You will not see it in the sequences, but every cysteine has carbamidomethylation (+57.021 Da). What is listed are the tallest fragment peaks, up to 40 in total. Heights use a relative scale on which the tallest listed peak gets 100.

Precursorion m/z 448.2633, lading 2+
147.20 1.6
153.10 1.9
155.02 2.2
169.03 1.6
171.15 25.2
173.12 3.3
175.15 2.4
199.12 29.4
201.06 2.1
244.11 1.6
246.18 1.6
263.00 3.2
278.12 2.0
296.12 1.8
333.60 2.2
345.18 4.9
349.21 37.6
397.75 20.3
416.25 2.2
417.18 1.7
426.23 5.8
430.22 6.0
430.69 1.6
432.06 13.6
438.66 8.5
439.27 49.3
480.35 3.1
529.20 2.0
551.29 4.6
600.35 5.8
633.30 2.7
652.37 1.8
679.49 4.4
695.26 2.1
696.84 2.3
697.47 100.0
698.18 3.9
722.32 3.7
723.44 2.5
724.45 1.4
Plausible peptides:
- TPPAIATPK [99%]
Modified residues: none | Calculated monoisotopic mass: 894.5175 Da | Precursor mass error: -6.0 ppm | Explained intensity: 78% | Species: Prymnesium parvum | Residues the ladder does not order: A4-I5, P8-K9
Ions assigned:
- a(2), 171.15
- b(2), 199.12
- b(3)-H2O, 278.12
- b(3), 296.12
- y(3), 345.18
- y(7)(2+) or b(4)-H2O, 349.21
- y(8)(2+), 397.75
- y(4), 416.25
- precursor-H2O(2+), 439.27
- b(5), 480.35
- b(6), 551.29
- y(6), 600.35
- b(7), 652.37
- y(7)-H2O, 679.49
- y(7), 697.47

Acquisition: Organism(s): Prymnesium parvum. Recorded for this sample: strain: 12B1; material: lyophilized cell pellet; extract: tryptic peptides (urea/SDS lysate). The proteins had been digested by trypsin. Instrument: Orbitrap Fusion (fragmentation by CID). Fragment tolerance: 0.5 m/z.